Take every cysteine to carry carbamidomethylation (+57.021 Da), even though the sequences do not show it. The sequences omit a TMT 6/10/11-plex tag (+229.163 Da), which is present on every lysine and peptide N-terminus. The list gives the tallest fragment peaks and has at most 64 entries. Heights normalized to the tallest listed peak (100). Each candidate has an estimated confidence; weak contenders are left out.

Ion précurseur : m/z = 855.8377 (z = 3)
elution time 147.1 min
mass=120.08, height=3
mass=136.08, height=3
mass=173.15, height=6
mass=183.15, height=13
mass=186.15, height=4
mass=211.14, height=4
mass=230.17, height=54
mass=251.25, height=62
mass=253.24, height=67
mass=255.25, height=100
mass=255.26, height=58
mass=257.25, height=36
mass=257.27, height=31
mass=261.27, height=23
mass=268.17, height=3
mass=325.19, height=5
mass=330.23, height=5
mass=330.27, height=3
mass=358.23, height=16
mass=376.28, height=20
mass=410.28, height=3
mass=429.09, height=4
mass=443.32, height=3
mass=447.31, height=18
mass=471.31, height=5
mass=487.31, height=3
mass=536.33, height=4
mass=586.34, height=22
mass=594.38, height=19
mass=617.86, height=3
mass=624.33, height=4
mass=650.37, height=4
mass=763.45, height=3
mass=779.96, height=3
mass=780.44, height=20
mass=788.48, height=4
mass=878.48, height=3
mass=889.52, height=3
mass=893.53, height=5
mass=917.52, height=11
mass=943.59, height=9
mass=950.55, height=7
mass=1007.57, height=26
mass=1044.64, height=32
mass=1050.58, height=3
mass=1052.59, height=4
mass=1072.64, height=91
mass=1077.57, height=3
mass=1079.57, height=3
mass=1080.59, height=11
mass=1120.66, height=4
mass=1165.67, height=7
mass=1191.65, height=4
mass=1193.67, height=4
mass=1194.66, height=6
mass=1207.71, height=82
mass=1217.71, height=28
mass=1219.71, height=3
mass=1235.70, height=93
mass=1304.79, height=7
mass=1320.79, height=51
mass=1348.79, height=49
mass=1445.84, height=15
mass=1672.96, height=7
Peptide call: QLDKEYLPIGGLGEFAK (prob. 99%)
PTMs: only the fixed ones; Monoisotopic mass: 2564.4823 Da; Precursor error: +3.5 ppm; Explained intensity: 58%; Bonds covered: 15 of 16; Protein match: Aspartate aminotransferase (A0A3Q2FD41); Precursor neutral mass: 2564.491 Da; Stretches of unproven order: G13-E14
Peaks accounted for:
ion	m/z
y1+	376.28
y2+	447.31
y3+	594.38
y5+	780.44
y6+	893.53
y7+	950.55
y8+	1007.57
y9+	1120.66
y10+	1217.71
b1+	358.23
b2+	471.31
b3+	586.34
b4+	943.59
b5+	1072.64
b6+	1235.70
b7+	1348.79
b8+	1445.84
b9++	779.96
b11+	1672.96
a1+	330.23
a2+	443.32
a5+	1044.64
a6+	1207.71
a7+	1320.79
int PIG	268.17
int PIGG	325.19
int KEY	650.37
int KEYL	763.45
F immonium	120.08
Y immonium	136.08
cleaved tag	230.17

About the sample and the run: The biological material was derived from Cyprinodon variegatus. The sample: run type: fraction series; material: liver; sex: male; TMT mix: 5 ethinyl estradiol 100 ng/L pools and 5 solvent control (DMSO) pools; time: 7 days exposure. Protein digestion was performed with trypsin. The mass spectrometer used for acquisition was LTQ Orbitrap Elite.